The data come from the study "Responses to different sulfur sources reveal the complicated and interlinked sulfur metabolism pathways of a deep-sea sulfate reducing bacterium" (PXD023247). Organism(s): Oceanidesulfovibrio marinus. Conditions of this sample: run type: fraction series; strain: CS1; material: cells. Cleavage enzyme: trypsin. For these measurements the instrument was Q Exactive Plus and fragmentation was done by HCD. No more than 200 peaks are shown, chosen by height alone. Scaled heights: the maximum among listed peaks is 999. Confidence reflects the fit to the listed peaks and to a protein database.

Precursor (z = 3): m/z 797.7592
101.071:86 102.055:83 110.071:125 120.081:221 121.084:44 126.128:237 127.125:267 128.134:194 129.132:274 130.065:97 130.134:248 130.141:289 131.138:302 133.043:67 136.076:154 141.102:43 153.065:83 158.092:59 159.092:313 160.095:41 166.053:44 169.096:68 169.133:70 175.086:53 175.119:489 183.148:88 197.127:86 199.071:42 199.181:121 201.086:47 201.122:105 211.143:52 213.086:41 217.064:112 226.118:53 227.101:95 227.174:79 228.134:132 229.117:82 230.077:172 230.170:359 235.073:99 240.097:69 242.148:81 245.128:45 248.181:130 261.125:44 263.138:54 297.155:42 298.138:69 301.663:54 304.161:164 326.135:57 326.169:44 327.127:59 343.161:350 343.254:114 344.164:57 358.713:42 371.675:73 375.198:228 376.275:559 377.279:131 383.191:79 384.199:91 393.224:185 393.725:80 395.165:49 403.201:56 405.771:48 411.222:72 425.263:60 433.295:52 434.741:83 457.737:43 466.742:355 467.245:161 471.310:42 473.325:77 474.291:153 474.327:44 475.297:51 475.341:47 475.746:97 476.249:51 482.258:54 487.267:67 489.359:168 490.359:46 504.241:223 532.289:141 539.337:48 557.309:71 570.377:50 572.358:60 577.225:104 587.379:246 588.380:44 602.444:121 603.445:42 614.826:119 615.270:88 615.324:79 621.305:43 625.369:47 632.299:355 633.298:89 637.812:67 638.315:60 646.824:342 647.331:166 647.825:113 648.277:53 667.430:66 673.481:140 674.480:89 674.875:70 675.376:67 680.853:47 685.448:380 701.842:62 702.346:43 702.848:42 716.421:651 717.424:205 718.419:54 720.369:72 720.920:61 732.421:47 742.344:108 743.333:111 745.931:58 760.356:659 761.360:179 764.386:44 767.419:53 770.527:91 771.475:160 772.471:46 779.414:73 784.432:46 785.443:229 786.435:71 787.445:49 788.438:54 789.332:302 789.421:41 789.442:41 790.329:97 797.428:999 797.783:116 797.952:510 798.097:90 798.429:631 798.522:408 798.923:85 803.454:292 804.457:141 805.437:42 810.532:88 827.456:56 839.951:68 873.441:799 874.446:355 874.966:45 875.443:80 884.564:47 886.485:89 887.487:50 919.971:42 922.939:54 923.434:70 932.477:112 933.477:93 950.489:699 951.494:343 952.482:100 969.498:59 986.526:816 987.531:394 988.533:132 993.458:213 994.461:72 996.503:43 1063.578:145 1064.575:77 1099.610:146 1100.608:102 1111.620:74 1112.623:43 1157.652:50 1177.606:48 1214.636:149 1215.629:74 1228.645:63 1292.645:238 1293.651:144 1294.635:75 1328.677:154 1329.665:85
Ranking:
1. (tmt)-LMLESM(ox)INDILIQQEAER (prob. 90%)
Mods: a TMT 6/10/11-plex tag on the N-terminus and oxidation on M6 | Elemental formula: C99[13C]4H176N25[15N]O34S2 | Theoretical neutral mass: 2390.2388 Da | Bonds covered: 17 of 17 | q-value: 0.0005 | Source protein: PpiC domain-containing protein (DQK91_06705, A0A6P1ZII6) | Location: 75-92 | Stretches of unproven order: none
Labelled peaks: [(101.071, "Imm-Q"), (102.055, "Imm-E"), (126.128, "reporter ion"), (127.125, "reporter ion"), (128.134, "reporter ion"), (129.132, "reporter ion"), (130.134, "reporter ion"), (130.141, "reporter ion"), (131.138, "reporter ion"), (158.092, "y1-NH3"), (175.119, "y1"), (199.181, "internal-IL-CO"), (201.086, "internal-EA"), (201.122, "internal-DI-CO"), (217.064, "internal-SM(ox)-H2O"), (227.174, "internal-IL"), (228.134, "internal-IN"), (229.117, "internal-DI"), (230.077, "internal-ND"), (230.170, "whole tag"), (235.073, "internal-SM(ox)"), (242.148, "internal-IQ"), (261.125, "internal-M(ox)I"), (304.161, "y2"), (343.161, "internal-IND"), (343.254, "b1"), (344.164, "internal-IND isotope"), (371.675, "y6-H2O++"), (375.198, "y3"), (474.291, "b2"), (475.297, "b2 isotope"), (504.241, "y4"), (587.379, "b3"), (588.380, "b3 isotope"), (615.270, "y5-NH3"), (632.299, "y5"), (633.298, "y5 isotope"), (716.421, "b4"), (717.424, "b4 isotope"), (742.344, "y6-H2O"), (743.333, "y6-NH3"), (760.356, "y6"), (761.360, "y6 isotope"), (785.443, "b5-H2O"), (803.454, "b5"), (804.457, "b5 isotope"), (873.441, "y7"), (874.446, "y7 isotope"), (875.443, "y7 2nd isotope"), (886.485, "b6-CH4SO"), (887.487, "b6-CH4SO isotope"), (932.477, "b6-H2O"), (933.477, "b6-H2O isotope"), (950.489, "b6"), (951.494, "b6 isotope"), (969.498, "y8-NH3"), (986.526, "y8"), (987.531, "y8 isotope"), (988.533, "y8 2nd isotope"), (1063.578, "b7"), (1064.575, "b7 isotope"), (1099.610, "y9"), (1100.608, "y9 isotope"), (1177.606, "b8"), (1214.636, "y10"), (1215.629, "y10 isotope"), (1228.645, "b9-CH4SO"), (1292.645, "b9"), (1293.651, "b9 isotope"), (1328.677, "y11")]